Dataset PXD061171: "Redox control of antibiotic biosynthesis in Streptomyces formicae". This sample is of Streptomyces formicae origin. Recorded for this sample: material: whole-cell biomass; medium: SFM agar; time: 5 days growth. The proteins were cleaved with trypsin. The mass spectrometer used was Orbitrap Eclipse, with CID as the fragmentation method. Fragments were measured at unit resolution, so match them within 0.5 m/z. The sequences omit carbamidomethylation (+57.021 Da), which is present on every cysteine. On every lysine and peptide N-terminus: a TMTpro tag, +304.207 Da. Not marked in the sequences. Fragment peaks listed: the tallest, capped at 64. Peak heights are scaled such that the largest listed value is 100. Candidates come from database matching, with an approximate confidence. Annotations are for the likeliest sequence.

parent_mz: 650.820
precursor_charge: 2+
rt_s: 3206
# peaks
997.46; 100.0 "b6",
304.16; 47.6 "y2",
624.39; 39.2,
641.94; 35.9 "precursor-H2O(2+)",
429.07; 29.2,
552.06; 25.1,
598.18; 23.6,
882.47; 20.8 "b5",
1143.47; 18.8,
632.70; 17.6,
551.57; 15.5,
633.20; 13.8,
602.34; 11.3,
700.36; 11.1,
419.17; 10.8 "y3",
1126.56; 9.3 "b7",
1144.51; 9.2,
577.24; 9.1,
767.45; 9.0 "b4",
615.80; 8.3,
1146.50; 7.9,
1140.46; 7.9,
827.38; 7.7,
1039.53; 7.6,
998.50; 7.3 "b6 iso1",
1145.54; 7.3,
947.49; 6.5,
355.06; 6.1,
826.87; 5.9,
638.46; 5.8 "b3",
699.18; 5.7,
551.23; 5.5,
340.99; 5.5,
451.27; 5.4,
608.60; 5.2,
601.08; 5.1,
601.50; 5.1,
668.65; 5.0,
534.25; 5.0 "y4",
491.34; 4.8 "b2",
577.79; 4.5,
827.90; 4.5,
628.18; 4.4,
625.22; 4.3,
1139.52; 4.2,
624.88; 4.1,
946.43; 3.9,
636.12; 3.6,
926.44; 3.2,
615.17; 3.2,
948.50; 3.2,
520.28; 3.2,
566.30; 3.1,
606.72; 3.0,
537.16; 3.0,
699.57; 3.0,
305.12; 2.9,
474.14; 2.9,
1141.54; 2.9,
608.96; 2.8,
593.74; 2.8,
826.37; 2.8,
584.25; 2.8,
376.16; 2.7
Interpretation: SVFEDDER
Match probability: 0.99
Modifications: only the fixed ones | Theoretical neutral mass: 1299.6268 Da | Explained intensity: 38% | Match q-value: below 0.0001 | Protein match: 2-hydroxychromene-2-carboxylate isomerase/DsbA-like thioredoxin domain (KY5_1786c, A0A291Q5U0) | Residues: 131-138 | Taxon: Streptomyces formicae | Measured neutral mass: 1299.625 Da